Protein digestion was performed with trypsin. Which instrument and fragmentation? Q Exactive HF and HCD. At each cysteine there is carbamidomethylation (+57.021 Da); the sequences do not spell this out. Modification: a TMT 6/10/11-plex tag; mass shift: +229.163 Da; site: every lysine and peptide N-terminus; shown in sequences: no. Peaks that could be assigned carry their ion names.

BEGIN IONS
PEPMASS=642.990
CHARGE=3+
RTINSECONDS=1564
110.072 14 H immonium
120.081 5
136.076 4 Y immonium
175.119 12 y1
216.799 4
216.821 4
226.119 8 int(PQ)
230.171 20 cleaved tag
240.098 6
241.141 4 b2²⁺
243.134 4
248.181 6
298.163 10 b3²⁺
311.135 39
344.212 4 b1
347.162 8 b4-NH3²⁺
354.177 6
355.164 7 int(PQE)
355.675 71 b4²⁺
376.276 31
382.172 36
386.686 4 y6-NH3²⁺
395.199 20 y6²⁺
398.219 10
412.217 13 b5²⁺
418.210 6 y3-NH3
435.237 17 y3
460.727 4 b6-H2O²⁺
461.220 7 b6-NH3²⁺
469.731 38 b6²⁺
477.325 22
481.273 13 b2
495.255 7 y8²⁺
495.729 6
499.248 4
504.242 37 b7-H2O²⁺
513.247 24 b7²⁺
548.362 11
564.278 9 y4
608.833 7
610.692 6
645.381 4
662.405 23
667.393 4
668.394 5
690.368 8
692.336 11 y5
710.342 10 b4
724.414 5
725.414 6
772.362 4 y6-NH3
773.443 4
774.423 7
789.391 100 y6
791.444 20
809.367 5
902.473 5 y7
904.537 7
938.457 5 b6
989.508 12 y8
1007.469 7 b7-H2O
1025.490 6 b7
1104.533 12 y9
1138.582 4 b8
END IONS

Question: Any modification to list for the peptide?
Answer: Yes. Modification list: deamidation on N6.

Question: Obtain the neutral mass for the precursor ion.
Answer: 1925.948 Da [(m/z − 1.00728) × 3].

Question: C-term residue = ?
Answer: Arginine, R.

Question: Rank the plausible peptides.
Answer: NHNDLN[Deamidated]SLPQEPYR
Posterior probability: 99%

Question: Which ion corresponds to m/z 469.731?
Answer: m/z: 469.731 | Ion: b6²⁺ | Description: the first 6 residues (NHNDLN), charge 2+

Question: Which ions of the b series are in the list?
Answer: b1, b2, b3, b4, b5, b6, b7 and b8.